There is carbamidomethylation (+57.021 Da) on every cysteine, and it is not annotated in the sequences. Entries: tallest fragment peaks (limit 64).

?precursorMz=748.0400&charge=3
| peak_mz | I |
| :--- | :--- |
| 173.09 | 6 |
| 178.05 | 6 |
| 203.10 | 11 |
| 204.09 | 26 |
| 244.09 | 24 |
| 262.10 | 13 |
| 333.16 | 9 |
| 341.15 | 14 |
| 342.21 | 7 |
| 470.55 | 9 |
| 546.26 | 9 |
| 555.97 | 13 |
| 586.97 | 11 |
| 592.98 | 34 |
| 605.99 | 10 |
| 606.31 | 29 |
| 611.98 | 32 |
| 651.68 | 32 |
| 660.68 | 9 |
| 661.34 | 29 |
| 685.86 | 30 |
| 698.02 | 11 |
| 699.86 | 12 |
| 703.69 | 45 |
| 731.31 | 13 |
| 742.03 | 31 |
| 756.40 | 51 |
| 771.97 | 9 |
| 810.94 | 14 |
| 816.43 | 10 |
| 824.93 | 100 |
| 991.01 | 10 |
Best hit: EKEDRRYNPPIIHQGFQD (fairly confident)
Molecular formula: C98H148N30O31 | Monoisotopic mass: 2241.0927 Da | Precursor mass error: +2.4 ppm | Intensity explained: 41% | Bond coverage: 5 of 17 | Source protein: C-C motif chemokine 6 (Ccl6, P27784) | Precursor neutral mass: 2241.098 Da
Fragment assignments: 824.93 is b13(2+), 756.40 is b12(2+), 742.03 is prec-18(3+), 244.09 is y2-18, 731.31 is y6, 262.10 is y2, 699.86 is b11(2+), 991.01 is b16(2+), 546.26 is b8(2+), 333.16 is int QGF

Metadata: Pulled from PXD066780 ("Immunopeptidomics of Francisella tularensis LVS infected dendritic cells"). Sample preparation did not include digestion with a protease. MS instrument: Q Exactive.